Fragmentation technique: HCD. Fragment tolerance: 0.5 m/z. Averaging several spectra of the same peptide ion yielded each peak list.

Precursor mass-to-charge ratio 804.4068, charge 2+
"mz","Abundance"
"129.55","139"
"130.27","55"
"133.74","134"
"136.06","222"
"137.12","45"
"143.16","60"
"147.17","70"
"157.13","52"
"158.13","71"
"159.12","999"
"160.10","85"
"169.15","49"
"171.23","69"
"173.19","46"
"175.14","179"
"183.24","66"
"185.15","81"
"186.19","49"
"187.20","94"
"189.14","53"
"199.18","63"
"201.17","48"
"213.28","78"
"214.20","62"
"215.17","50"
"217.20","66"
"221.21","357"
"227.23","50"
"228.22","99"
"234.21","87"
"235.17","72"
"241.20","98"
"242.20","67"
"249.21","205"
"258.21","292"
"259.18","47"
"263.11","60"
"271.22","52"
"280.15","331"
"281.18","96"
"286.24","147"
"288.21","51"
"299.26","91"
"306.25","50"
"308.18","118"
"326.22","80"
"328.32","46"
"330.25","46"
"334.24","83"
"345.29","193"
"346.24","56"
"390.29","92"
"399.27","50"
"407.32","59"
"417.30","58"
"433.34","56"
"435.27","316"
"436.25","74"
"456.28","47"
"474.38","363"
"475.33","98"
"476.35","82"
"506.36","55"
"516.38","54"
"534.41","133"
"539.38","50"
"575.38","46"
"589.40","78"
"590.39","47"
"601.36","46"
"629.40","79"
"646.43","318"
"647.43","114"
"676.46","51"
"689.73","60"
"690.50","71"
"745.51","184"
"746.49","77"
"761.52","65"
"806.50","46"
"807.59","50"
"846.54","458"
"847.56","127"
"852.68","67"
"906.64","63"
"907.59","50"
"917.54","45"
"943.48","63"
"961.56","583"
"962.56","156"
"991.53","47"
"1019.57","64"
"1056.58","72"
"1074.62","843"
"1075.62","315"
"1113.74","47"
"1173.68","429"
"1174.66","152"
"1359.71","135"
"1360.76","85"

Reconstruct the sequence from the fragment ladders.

In neutral form, the 2+ precursor at m/z 804.4068 has a mass of 1606.799 Da.

From a start of water plus a proton (19.018), the y ions read from the C-terminal end:
y1 175.14: +156.12 = R
y2 288.21: +113.07 = L/I
y3 345.29: +57.08 = G
y4 474.38: +129.09 = E
y5 589.40: +115.02 = D
y6 646.43: +57.03 = G
y7 745.51: +99.08 = V
y8 846.54: +101.03 = T
y9 961.56: +115.02 = D
y10 1074.62: +113.06 = L/I
y11 1173.68: +99.06 = V
y12 1359.71: +186.03 = W
Step from the last y ion to MH+: 248.10 = tentatively F + T, or M(+15.99) + T, order unknown

b series, read from the N-terminus, starting from a proton (1.007):
b2 249.21: +248.20 = tentatively F + T, or M(+15.99) + T, order unknown
b3 435.27: +186.06 = W
b4 534.41: +99.14 = V
b5 647.43: +113.02 = L/I
b 1019.57: +372.14 = possibly W + W

Sequence with mass gaps: (248.20 Da)WVLDTVGDEGLR. L stands for leucine or isoleucine, which have the same mass.

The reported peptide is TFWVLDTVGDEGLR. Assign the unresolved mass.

248.20 Da is TF, whose residues add up to 248.116.
Calculated mass 1606.799 Da; observed 1606.799 Da.

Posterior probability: 99%
Fragment assignments: 157.13 = y1-H2O, 158.13 = y1-NH3, 159.12 = imm(W), 175.14 = y1, 221.21 = a2, 249.21 = b2, 271.22 = y2-NH3, 288.21 = y2, 328.32 = y3-NH3, 345.29 = y3, 407.32 = a3, 417.30 = b3-H2O, 435.27 = b3, 436.25 = b3 13C, 456.28 = y4-H2O, 474.38 = y4, 475.33 = y4 13C, 506.36 = a4, 516.38 = b4-H2O, 534.41 = b4, 589.40 = y5, 646.43 = y6, 647.43 = b5, 745.51 = y7, 746.49 = y7 13C, 846.54 = y8, 847.56 = y8 13C, 943.48 = y9-H2O, 961.56 = y9, 1019.57 = b9, 1056.58 = y10-H2O, 1074.62 = y10, 1075.62 = y10 13C, 1173.68 = y11, 1174.66 = y11 13C, 1359.71 = y12, 1360.76 = y12 13C